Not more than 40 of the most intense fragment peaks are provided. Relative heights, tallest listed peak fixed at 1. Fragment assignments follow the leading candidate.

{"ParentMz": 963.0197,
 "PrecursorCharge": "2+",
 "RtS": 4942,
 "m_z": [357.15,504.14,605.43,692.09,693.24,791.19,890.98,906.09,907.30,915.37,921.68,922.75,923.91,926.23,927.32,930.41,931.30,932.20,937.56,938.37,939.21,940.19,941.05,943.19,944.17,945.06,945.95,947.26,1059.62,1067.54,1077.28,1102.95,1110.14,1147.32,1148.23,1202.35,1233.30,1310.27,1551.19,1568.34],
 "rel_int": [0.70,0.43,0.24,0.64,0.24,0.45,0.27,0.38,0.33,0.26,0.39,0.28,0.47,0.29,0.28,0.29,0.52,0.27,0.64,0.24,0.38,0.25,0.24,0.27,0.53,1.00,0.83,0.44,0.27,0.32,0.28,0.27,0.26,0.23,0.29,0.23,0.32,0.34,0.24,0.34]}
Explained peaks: {"357.15": "y3 +PLK", "504.14": "y4 +F", "692.09": "y6 +ST", "791.19": "y7 +V", "906.09": "y8 +D", "1147.32": "y11 +ALG", "1310.27": "y12 +Y", "1233.30": "b12", "1568.34": "b15 +STF", "944.17": "b9-18", "693.24": "y6+i"}
Suggested sequence: TSVLDVYALGDVSTFPLK, probability 90%
Modified residues: none; Precursor error: +2.9 ppm; Share of listed intensity explained: 31%; Cleavages seen: 7 of 17; Observed mass: 1924.025 Da

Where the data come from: Digested with trypsin. Fragmented using CID. Fragment m/z values are accurate only to about 0.5.